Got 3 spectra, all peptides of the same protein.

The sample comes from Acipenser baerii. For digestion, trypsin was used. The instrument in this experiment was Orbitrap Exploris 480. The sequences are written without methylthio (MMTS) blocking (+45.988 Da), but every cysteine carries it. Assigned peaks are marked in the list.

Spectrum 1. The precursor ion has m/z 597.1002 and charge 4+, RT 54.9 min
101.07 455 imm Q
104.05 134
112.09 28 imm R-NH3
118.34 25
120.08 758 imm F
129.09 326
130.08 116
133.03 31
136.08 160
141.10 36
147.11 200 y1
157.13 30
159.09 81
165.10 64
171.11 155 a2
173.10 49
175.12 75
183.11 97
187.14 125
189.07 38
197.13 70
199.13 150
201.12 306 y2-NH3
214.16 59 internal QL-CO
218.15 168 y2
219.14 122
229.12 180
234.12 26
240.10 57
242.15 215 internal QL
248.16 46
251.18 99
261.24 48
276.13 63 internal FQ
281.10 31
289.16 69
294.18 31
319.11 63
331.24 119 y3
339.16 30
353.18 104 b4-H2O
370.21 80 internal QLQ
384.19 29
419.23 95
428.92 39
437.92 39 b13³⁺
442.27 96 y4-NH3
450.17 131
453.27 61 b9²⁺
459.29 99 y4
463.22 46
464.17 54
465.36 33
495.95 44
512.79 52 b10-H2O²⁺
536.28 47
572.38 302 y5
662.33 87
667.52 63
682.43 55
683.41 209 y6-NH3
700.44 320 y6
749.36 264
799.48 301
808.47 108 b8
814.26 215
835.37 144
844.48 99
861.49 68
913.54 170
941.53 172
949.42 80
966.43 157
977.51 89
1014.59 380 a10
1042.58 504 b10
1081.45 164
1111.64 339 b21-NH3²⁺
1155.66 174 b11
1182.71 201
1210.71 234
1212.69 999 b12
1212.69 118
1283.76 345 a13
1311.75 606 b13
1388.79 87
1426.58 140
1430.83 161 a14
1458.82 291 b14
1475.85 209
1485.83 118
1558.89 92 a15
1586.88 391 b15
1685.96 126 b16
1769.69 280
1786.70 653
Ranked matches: {"TPTALRPAPHLGVFQVQLQIAK": 0.99}

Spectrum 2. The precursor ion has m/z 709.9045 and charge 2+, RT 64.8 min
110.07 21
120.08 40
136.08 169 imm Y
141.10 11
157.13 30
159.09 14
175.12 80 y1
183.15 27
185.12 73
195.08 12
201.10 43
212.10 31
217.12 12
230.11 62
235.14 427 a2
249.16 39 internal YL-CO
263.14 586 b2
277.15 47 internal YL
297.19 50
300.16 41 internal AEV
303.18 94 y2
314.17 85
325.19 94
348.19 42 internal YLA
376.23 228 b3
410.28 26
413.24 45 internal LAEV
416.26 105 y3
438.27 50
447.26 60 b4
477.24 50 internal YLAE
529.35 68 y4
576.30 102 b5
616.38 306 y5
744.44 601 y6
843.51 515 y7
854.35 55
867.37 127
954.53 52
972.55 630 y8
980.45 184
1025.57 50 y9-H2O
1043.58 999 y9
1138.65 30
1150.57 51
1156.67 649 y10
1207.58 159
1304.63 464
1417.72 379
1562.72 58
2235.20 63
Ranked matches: {"VYLAEVQSLIQR": 0.99}

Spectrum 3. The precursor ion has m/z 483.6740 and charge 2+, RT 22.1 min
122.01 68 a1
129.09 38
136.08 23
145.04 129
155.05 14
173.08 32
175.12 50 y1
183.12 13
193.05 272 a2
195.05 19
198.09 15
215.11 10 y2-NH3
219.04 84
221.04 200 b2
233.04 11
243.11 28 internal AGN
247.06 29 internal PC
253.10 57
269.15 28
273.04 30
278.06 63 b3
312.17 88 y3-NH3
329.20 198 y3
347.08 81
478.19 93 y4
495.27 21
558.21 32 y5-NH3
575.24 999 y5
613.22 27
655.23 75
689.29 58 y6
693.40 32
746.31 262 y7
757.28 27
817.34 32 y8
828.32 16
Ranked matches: {"CAGNPCPGR": 0.99}

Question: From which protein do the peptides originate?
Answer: Uncharacterized protein (AOXY_G25751, A0AAD8CS20, Acipenser oxyrinchus).

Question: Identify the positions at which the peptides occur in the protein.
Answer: VYLAEVQSLIQR (660-671), TPTALRPAPHLGVFQVQLQIAK (707-728), CAGNPCPGR (873-881).

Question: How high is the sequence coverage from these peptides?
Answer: Residue count: 43 covered of 888 total (5%).